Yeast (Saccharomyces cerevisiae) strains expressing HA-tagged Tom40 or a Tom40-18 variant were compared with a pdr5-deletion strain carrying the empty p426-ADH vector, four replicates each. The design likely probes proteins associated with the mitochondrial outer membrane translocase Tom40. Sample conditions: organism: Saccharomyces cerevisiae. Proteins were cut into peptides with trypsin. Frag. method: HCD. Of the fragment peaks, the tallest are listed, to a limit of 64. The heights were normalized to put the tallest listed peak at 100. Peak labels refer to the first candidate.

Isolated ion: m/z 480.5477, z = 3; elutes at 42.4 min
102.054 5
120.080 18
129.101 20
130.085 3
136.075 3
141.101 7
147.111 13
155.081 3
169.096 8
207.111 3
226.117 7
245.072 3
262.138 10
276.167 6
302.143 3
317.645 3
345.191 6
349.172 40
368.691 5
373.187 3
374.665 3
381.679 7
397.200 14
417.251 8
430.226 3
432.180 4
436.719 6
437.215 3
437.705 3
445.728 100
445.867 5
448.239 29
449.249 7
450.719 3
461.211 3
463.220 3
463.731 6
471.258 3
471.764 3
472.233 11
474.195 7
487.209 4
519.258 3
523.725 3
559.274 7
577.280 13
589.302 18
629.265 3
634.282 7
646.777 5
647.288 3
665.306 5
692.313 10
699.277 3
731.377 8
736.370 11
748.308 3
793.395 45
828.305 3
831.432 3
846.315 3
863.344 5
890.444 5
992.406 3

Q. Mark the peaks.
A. 102.054 immonium E; 120.080 immonium F; 129.101 y(1)-H2O; 130.085 y(1)-NH3; 147.111 y(1); 262.138 y(2); 276.167 b(2); 317.645 b(5)²⁺; 349.172 y(3); 373.187 b(3)-NH3; 374.665 b(6)²⁺; 430.226 y(4)-H2O; 432.180 b(7)²⁺; 448.239 y(4); 519.258 b(4); 559.274 y(5)-H2O; 577.280 y(5); 634.282 b(5); 646.777 y(11)²⁺; 692.313 y(6); 846.315 b(7)-NH3; 863.344 b(7); 992.406 b(8)

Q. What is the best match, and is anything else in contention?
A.
  FKNEDNDEVSDK | 0.99
Probably co-isolated: APGFGDNRK [z=2] - 169.096 b(2); 226.117 b(3); 589.302 y(5); 736.370 y(6); 793.395 y(7); 890.444 y(8)